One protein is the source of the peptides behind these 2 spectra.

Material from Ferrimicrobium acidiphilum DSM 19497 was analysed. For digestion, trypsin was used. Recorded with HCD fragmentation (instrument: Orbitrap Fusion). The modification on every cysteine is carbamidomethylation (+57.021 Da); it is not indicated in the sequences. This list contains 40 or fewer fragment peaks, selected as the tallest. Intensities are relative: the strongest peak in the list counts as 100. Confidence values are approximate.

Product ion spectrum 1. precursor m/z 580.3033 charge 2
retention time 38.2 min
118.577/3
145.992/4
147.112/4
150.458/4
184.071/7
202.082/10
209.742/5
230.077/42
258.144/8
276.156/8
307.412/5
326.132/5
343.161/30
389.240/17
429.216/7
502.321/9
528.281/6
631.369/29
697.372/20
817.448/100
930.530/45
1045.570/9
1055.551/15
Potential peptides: {"NDLWEIIEK": "99%"}
Annotated peaks: y1 (147.112) | a2 (202.082) | b2 (230.077) | y2-H2O (258.144) | y2 (276.156) | b3-NH3 (326.132) | b3 (343.161) | y3 (389.240) | int. LWE (429.216) | y4 (502.321) | y5 (631.369) | y6 (817.448) | y7 (930.530) | y8 (1045.570)

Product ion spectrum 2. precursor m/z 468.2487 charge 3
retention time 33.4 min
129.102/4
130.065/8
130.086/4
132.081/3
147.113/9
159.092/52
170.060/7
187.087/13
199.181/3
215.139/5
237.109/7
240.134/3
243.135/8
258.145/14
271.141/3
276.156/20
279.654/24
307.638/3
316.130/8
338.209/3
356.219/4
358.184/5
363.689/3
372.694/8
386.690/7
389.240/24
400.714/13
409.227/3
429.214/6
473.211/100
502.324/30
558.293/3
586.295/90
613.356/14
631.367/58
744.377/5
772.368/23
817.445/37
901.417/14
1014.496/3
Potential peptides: {"SRNDLWEIIEK": "99%"}
Annotated peaks: y1-H2O (129.102) | y1-NH3 (130.086) | y1 (147.113) | immonium W (159.092) | int. EI-CO (215.139) | b4^2 (237.109) | int. EI (243.135) | y2-H2O (258.145) | y2 (276.156) | int. WE (316.130) | int. EII-H2O (338.209) | int. EII (356.219) | b3 (358.184) | b6^2 (386.690) | y3 (389.240) | y6-NH3^2 (400.714) | y6^2 (409.227) | int. LWE (429.214) | b4 (473.211) | y4 (502.324) | b5 (586.295) | y5-H2O (613.356) | y5 (631.367) | a6 (744.377) | b6 (772.368) | y6 (817.445) | b7 (901.417) | b8 (1014.496)

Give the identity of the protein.
Daunorubicin/doxorubicin resistance ATP-binding protein DrrA (drrA1, A0A0D8FWB1).

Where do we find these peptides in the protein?
SRNDLWEIIEK (171-181), NDLWEIIEK (173-181).

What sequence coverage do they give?
They account for 11 of the protein's 318 residues (3%).